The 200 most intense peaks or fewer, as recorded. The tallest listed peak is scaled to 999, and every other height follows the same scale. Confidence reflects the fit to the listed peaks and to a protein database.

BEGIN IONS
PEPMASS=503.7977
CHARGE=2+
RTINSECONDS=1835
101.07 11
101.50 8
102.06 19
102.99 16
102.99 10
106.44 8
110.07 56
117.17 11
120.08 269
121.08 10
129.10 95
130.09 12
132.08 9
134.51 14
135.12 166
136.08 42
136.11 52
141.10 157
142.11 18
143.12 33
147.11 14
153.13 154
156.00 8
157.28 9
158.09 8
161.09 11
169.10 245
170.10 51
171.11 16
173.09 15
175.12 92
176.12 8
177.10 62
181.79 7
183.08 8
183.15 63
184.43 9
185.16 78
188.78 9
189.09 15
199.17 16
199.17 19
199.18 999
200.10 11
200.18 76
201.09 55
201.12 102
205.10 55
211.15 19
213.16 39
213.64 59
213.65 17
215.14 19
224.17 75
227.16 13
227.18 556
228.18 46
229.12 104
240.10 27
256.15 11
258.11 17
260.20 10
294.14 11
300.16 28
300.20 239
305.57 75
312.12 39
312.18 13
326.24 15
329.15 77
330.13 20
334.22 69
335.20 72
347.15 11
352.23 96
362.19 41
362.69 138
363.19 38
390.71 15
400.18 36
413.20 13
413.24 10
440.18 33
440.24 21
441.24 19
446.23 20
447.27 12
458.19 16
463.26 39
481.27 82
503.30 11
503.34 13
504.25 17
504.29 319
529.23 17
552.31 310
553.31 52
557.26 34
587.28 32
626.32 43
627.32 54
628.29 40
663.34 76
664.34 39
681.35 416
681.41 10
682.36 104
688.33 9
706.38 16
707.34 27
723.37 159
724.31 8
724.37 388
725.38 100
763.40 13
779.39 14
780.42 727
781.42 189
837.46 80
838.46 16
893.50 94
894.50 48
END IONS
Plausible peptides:
1. LLVEAEQAK[+6.0201] - firm
Formula: C38[13C]6H77N11O15 | Explained intensity: 59% | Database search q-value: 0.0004 | From protein: Hyaluronan and proteoglycan link protein 1 (Hapln1, Q9QUP5) | Position in protein: 42-50 | Taxon: Mus musculus | Observed mass: 1005.581 Da | Order not fixed by the main ion series: none
Peak assignments: y1 = 153.13, y2 = 224.17, y3 = 352.23, y4 = 481.27, y5 = 552.31, y6 = 681.35, y7 = 780.42, y7++ = 390.71, y8 = 893.50, b2 = 227.18, b3 = 326.24, y1-H2O = 135.12, y1-NH3 = 136.11, y3-H2O = 334.22, y3-NH3 = 335.20, y4-H2O = 463.26, y6-H2O = 663.34, y7-NH3 = 763.40, a2 = 199.18, internal EA-CO = 173.09, internal LV-CO = 185.16, internal QA = 200.10, internal EA = 201.09, internal VE-CO = 201.12, internal LV = 213.16, internal VE = 229.12, internal EQ-H2O = 240.10, internal EQ = 258.11, internal VEA = 300.16, internal EAE-H2O = 312.12, internal AEQ = 329.15, internal EAE = 330.13, internal AEQA = 400.18, internal EAEQ = 458.19, immonium Q = 101.07, immonium E = 102.06, a2 isotope = 200.18, b2 isotope = 228.18, y5 isotope = 553.31, y6-H2O isotope = 664.34, y6 isotope = 682.36, y7 isotope = 781.42, y8 isotope = 894.50

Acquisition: Sample source (organism): Mus musculus. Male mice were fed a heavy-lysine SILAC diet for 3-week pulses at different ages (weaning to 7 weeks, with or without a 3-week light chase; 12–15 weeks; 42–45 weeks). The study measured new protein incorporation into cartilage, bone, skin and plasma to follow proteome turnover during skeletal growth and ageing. The sample: treatment: pulsed SILAC heavy lysine diet. The enzyme used for digestion was trypsin. Which fragmentation method? HCD.